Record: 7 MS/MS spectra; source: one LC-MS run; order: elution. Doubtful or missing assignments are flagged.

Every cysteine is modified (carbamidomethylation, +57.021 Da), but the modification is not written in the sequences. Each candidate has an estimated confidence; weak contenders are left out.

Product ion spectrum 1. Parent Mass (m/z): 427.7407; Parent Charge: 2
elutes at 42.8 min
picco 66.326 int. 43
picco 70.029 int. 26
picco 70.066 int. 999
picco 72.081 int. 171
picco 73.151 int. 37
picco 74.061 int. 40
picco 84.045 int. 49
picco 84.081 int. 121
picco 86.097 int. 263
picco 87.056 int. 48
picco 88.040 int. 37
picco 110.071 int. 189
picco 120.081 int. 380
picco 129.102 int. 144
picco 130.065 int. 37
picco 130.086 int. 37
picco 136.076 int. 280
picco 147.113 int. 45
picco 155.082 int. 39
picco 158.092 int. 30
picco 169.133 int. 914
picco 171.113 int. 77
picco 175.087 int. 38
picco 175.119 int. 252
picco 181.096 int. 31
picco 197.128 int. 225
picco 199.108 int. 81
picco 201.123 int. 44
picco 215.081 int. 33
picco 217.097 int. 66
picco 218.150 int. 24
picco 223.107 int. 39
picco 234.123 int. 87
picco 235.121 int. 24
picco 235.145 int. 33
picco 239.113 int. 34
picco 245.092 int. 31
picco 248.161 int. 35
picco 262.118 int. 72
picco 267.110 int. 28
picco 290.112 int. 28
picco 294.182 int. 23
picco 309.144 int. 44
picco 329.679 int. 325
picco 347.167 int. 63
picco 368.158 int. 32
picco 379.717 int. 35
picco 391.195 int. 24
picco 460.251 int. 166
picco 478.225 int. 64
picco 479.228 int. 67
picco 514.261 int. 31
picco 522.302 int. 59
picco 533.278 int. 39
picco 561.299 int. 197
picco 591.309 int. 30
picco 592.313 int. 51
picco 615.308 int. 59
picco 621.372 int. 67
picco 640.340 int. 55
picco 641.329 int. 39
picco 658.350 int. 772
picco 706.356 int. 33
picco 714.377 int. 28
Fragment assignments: 70.066 -> imm. P; 169.133 -> a(2); 658.350 -> y(6); 329.679 -> y(6)^2; 86.097 -> imm. L/I; 175.119 -> y(1); 197.128 -> b(2); 561.299 -> y(5); 72.081 -> imm. V; 460.251 -> y(4); 199.108 -> PT internal; 171.113 -> LG internal; 347.167 -> y(3); 640.340 -> y(6)-H2O; 74.061 -> imm. T; 641.329 -> y(6)-NH3; 88.040 -> imm. D; 181.096 -> PT-H2O internal; 158.092 -> y(1)-NH3; 294.182 -> b(3)
Best candidate: PVPTLGDR (secure)
Error: +1.3 ppm

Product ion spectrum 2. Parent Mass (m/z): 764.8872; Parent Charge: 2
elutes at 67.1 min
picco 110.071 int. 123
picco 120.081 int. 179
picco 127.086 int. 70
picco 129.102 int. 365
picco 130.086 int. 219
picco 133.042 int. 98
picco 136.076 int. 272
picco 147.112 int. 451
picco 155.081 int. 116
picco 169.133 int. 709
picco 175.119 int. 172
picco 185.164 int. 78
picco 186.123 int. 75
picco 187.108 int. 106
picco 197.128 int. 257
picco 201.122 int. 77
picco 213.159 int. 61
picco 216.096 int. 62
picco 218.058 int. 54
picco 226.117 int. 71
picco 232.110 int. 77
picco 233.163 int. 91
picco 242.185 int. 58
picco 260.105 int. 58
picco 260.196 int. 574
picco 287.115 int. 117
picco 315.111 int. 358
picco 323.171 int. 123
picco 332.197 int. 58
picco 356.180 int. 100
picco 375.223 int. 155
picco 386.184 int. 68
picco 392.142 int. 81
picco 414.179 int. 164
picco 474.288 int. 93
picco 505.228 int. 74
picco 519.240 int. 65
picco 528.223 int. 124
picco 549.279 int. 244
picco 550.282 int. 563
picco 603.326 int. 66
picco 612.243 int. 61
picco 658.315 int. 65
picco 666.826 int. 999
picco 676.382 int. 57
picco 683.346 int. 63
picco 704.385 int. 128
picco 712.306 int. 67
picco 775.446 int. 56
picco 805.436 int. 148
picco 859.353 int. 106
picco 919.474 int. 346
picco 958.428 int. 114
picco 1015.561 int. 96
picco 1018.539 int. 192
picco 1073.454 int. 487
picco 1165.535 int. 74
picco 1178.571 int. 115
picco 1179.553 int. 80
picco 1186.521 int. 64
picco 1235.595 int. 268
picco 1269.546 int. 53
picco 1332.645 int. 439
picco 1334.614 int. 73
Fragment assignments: 666.826 -> y(12)^2; 169.133 -> a(2); 260.196 -> y(2); 147.112 -> y(1); 1332.645 -> y(12); 129.102 -> y(1)-H2O; 315.111 -> PGC internal; 919.474 -> y(8); 1235.595 -> y(11); 197.128 -> b(2); 130.086 -> y(1)-NH3; 1018.539 -> y(9); 414.179 -> VPGC internal; 375.223 -> y(3); 805.436 -> y(7); 704.385 -> y(6); 528.223 -> PGCVN internal; 155.081 -> PG internal; 1178.571 -> y(10); 133.042 -> imm. C(cam); 474.288 -> y(4); 232.110 -> CV-CO internal; 127.086 -> PG-CO internal; 658.315 -> y(12)-NH3^2; 216.096 -> NT internal; 260.105 -> CV internal; 242.185 -> y(2)-H2O; 218.058 -> GC internal
Best candidate: PVPGCVNTTEVDIK (secure)
Error: -0.3 ppm

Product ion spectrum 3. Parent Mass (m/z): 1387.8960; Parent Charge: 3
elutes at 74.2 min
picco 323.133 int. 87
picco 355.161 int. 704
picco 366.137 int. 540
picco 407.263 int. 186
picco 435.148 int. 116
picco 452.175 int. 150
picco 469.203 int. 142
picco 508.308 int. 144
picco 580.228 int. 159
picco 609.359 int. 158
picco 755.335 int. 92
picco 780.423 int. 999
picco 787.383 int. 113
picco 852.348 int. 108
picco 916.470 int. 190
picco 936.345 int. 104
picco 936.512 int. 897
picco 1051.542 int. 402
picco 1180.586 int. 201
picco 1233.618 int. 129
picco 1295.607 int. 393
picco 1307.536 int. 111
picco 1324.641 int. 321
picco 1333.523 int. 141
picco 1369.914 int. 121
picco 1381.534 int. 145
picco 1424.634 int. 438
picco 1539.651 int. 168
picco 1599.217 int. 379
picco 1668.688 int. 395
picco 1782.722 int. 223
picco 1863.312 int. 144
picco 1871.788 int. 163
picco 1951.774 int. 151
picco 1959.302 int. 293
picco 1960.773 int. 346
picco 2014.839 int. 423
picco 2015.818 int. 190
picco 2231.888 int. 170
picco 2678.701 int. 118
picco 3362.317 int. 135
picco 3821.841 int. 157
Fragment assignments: 780.423 -> y(7); 936.512 -> y(9); 355.161 -> PEQ internal; 1424.634 -> y(13); 2014.839 -> y(19); 1051.542 -> y(10); 1668.688 -> b(15)-NH3; 1295.607 -> y(12); 1959.302 -> y(36)^2; 1180.586 -> y(11); 407.263 -> y(3); 1539.651 -> y(14); 580.228 -> b(5)-NH3; 609.359 -> y(5); 452.175 -> b(4)-NH3; 1381.534 -> p-NH3^3; 508.308 -> y(4); 469.203 -> b(4); 852.348 -> b(8)-H2O; 755.335 -> b(7); 323.133 -> b(3)-NH3
Best candidate: QNPEQSADEDAEKNEEDSEGSSDEDEDEDGVGNTTFLK with an M+2 precursor (probable)

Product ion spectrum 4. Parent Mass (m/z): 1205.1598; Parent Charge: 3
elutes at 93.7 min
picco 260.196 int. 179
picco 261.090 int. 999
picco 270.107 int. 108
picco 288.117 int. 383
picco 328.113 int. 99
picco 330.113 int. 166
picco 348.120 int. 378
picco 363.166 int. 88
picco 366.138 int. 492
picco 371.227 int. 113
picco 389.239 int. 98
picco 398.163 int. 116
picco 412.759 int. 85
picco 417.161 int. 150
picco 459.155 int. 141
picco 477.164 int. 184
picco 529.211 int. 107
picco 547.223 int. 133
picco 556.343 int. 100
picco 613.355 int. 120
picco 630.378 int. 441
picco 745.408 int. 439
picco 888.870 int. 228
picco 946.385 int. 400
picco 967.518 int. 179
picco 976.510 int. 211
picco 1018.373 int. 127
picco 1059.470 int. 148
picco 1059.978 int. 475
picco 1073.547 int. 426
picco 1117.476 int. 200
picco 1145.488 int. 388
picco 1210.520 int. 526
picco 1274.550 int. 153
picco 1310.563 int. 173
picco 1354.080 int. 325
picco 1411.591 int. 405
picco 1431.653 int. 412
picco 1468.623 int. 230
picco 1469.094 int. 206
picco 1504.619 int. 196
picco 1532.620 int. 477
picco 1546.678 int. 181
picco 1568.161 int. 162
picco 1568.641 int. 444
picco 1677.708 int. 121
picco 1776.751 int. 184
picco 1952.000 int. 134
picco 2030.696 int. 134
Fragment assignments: 261.090 -> b(2); 1532.620 -> y(28)^2; 1059.978 -> y(18)^2 M+1; 630.378 -> y(5); 745.408 -> y(6); 1073.547 -> y(9); 1431.653 -> y(12); 946.385 -> y(16)^2; 1145.488 -> y(20)^2; 288.117 -> SEA internal; 348.120 -> b(3); 1468.623 -> y(26)^2; 888.870 -> y(15)^2; 477.164 -> b(4); 1776.751 -> y(15); 1546.678 -> y(13); 260.196 -> y(2); 330.113 -> b(3)-H2O; 1568.161 -> y(29)^2; 1274.550 -> y(22)^2; 417.161 -> ESEA internal; 1059.470 -> y(18)^2; 459.155 -> b(4)-H2O; 613.355 -> y(5)-NH3; 371.227 -> y(3)-H2O; 270.107 -> SEA-H2O internal; 389.239 -> y(3)
Best candidate: MESEAGADDSAEEGDLLDDDDNEDRGDDQLELK with an M+2 precursor (secure)

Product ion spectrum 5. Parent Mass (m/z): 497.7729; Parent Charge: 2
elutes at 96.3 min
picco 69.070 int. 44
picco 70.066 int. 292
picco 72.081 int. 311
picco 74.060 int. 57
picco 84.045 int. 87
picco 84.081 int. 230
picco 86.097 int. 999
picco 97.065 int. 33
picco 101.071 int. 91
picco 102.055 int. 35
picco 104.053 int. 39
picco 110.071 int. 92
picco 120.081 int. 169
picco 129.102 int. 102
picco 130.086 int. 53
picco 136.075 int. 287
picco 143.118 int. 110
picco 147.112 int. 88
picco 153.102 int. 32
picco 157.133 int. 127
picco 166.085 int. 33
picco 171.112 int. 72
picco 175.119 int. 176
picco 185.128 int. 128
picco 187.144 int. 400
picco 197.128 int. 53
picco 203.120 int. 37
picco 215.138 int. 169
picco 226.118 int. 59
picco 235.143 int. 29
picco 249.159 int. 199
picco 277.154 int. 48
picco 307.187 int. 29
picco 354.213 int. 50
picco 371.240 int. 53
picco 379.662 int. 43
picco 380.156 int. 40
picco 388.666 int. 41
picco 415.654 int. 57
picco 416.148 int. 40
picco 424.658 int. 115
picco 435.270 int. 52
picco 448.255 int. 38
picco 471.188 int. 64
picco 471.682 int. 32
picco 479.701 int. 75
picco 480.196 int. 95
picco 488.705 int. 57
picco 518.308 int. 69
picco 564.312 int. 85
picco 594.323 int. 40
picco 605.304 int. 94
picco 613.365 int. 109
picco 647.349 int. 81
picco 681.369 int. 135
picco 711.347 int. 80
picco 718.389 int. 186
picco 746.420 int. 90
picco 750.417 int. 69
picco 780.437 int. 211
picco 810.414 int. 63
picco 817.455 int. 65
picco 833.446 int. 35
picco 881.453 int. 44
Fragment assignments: 86.097 -> imm. L/I; 72.081 -> imm. V; 175.119 -> y(1); 120.081 -> imm. F; 185.128 -> b(2); 157.133 -> a(2); 746.420 -> y(6)-CH4SO; 84.045 -> imm. E-H2O; 564.312 -> y(4); 647.349 -> y(5)-CH4SO; 711.347 -> y(5); 817.455 -> y(7)-CH4SO; 810.414 -> y(6); 435.270 -> y(3); 881.453 -> y(7); 104.053 -> imm. M; 102.055 -> imm. E
Best candidate: IAVM[Oxidation]ELFR (probable)
Error: -0.5 ppm

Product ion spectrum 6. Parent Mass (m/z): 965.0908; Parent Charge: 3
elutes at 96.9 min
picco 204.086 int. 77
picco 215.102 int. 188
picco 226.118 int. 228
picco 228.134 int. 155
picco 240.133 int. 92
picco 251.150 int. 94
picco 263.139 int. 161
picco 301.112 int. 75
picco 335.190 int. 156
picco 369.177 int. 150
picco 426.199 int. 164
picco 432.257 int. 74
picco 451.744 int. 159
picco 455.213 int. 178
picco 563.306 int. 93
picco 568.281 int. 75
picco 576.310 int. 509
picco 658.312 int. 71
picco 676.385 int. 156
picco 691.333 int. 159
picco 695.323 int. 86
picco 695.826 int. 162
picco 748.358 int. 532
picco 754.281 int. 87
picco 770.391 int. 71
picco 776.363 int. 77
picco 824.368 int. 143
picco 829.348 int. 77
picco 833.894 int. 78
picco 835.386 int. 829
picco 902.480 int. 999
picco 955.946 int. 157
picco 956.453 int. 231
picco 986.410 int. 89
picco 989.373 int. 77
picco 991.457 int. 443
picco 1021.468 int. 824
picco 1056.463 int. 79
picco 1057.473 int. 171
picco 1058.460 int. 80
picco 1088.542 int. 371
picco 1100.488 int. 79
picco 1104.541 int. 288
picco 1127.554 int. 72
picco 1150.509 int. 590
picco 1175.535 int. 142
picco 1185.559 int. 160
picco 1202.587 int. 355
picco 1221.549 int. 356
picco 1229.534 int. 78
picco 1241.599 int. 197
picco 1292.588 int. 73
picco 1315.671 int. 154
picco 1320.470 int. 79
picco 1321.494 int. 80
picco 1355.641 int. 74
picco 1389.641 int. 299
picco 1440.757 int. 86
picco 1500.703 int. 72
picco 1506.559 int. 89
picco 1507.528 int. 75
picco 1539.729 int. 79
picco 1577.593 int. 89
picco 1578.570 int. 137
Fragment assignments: 835.386 -> y(9); 1021.468 -> y(10); 1150.509 -> y(11); 748.358 -> y(8); 576.310 -> y(6); 1221.549 -> y(12); 1389.641 -> y(14); 226.118 -> AGP internal; 215.102 -> b(2); 695.826 -> y(14)^2 M+1; 691.333 -> y(7); 228.134 -> VAG internal; 369.177 -> PAAE internal; 240.133 -> PAA internal; 986.410 -> b(10); 695.323 -> y(14)^2; 432.257 -> y(4); 1292.588 -> y(13)
Best candidate: DVAGPQSESDLEESGPAAEWSGDGSGSLR with an M+3 precursor (favoured); else DVAGPQ[Deamidated]SESDLEESGPAAEWSGDGSGSLR with an M+2 precursor (outside chance)
A deamidated peptide is hard to tell from a heavier isotope of the unmodified one.

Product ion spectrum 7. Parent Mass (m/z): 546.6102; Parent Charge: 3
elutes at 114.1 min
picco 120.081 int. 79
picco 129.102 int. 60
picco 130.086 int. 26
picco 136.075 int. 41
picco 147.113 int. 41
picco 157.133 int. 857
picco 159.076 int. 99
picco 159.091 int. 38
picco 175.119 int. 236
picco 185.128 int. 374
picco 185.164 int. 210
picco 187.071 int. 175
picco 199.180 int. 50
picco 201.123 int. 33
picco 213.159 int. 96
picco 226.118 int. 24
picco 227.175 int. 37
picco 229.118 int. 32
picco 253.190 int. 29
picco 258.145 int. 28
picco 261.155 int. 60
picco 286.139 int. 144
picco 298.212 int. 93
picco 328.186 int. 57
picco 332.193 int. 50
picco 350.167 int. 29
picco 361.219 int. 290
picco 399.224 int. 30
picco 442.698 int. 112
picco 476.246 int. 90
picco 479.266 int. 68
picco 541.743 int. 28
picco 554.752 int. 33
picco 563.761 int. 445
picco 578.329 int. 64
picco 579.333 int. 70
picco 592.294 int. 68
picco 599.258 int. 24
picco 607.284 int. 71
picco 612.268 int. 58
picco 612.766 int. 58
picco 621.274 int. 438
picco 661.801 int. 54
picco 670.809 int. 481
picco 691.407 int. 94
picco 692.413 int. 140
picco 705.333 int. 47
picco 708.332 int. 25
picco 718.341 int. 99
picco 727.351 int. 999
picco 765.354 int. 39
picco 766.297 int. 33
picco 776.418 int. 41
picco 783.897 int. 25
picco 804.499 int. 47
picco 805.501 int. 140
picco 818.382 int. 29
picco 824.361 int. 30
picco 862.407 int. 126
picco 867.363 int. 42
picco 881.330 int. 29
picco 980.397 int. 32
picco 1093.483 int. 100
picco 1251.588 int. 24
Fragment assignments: 727.351 -> y(13)^2; 157.133 -> a(2); 670.809 -> y(12)^2; 621.274 -> y(11)^2; 185.128 -> b(2); 361.219 -> y(3); 175.119 -> y(1); 185.164 -> LV-CO internal; 862.407 -> y(8); 718.341 -> y(13)-H2O^2; 159.076 -> GT internal; 213.159 -> LV internal; 298.212 -> b(3); 476.246 -> y(4); 607.284 -> y(5); 612.766 -> y(11)-NH3^2; 612.268 -> y(11)-H2O^2; 661.801 -> y(12)-H2O^2; 199.180 -> IL-CO internal; 776.418 -> b(7); 765.354 -> y(7); 227.175 -> IL internal; 350.167 -> LVD[Cation:Na] internal; 708.332 -> y(6); 783.897 -> y(14)^2
Best candidate: AILVDLEPGTMDSVR with a sodium ion in place of a proton (+21.982 Da) (unlocalised) (probable)

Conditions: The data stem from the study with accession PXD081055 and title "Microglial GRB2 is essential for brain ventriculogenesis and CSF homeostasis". Species of origin: Mus musculus. Sample conditions: material: whole brain; genotype: wild type (Grb2 fl/fl control). Digest: trypsin. MS2 spectra: HCD, acquired on Q Exactive Plus.